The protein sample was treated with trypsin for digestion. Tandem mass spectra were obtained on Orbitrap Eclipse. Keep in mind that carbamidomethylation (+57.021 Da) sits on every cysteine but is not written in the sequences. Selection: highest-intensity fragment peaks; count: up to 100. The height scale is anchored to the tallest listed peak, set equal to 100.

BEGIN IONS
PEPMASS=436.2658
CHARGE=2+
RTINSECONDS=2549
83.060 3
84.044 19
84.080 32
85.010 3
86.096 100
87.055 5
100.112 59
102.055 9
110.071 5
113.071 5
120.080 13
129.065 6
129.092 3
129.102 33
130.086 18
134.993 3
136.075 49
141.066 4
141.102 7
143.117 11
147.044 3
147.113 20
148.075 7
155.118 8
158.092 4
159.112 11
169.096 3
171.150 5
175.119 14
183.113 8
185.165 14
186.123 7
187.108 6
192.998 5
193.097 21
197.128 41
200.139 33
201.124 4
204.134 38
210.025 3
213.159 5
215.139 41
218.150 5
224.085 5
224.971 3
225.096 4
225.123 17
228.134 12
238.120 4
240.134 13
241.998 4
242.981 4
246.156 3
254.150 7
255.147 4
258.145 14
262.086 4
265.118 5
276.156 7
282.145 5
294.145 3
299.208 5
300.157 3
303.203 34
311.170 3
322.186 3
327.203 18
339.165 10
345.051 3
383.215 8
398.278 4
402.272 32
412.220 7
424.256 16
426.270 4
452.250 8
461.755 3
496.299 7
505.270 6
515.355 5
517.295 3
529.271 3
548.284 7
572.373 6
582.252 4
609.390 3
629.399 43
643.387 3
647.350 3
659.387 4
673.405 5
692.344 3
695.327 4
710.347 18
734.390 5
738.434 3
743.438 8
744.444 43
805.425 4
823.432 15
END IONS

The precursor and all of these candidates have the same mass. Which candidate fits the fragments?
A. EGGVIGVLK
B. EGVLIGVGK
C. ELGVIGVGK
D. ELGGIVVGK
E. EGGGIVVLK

D (ELGGIVVGK). Matched b and y ions stand at 1 for A, 3 for B, 6 for C, 8 for D and 1 for E.

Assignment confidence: 99%
Fragment assignments:
m/z 147.11: y1
m/z 204.13: y2
m/z 303.20: y3
m/z 402.27: y4
m/z 515.36: y5
m/z 572.37: y6
m/z 629.40: y7
m/z 300.16: b3
m/z 129.10: y1-H2O
m/z 130.09: y1-NH3
m/z 186.12: y2-H2O
m/z 187.11: y2-NH3
m/z 225.12: b2-H2O
m/z 282.15: b3-H2O
m/z 339.17: b4-H2O
m/z 452.25: b5-H2O
m/z 102.06: a1
m/z 215.14: a2
m/z 228.13: LGG internal
m/z 327.20: GGIV internal
m/z 84.04: immonium E-H2O
m/z 84.08: immonium K-NH3
m/z 86.10: immonium L/I